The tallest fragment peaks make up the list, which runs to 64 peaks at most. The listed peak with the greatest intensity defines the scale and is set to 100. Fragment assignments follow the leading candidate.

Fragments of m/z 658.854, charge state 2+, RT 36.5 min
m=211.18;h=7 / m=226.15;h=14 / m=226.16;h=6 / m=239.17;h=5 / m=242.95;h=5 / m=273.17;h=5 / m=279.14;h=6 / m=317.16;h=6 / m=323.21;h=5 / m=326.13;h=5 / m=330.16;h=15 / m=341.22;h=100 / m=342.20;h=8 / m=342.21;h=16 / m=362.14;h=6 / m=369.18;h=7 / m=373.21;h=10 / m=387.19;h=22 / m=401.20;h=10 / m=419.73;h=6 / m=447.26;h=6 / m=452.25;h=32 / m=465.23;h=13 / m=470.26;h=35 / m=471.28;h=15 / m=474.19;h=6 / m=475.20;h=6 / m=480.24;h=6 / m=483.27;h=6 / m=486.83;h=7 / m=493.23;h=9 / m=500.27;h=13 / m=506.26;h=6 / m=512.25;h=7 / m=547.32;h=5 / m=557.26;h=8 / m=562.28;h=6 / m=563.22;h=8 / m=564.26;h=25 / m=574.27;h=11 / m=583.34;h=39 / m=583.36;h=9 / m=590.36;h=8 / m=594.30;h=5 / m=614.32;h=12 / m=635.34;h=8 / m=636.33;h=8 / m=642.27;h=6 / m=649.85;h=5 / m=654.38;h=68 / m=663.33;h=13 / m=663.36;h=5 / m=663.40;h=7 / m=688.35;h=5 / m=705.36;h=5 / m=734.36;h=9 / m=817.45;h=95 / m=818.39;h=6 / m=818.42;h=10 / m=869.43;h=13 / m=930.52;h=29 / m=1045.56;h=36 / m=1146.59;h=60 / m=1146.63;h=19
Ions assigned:
| m/z | ion |
|---|---|
| 341.22 | y3 +PPK |
| 470.26 | y4 +E |
| 583.34 | y5 +I |
| 654.38 | y6 +A |
| 817.45 | y7 +Y |
| 930.52 | y8 +L |
| 1045.56 | y9 +D |
| 1146.59 | y10 +T |
| 387.19 | b4 |
| 500.27 | b5 +L |
| 663.33 | b6 +Y |
| 734.36 | b7 +A |
| 226.16 | y2-H2O |
| 323.21 | y3-H2O |
| 452.25 | y4-H2O |
| 369.18 | b4-H2O |
| 649.85 | p-H2O 2+ |
| 330.16 | TDL internal |
| 493.23 | TDLY internal |
Top hit: AVTDLYAIEPPK
Probability correct: 0.99
Theoretical neutral mass: 1315.7024 Da; Explained intensity: 62%; Protein: Aminoacyl-histidine dipeptidase (CCNA_03127, A0A0H3CE08); Neutral mass: 1315.693 Da; Order not fixed by the main ion series: A1-V2, P10-K12

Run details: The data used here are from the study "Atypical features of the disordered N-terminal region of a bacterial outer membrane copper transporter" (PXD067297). Organism of origin: Caulobacter vibrioides NA1000. Experimental condition: strain: NA1000; medium: PYE. Digestion enzyme: trypsin. Measured on timsTOF Pro.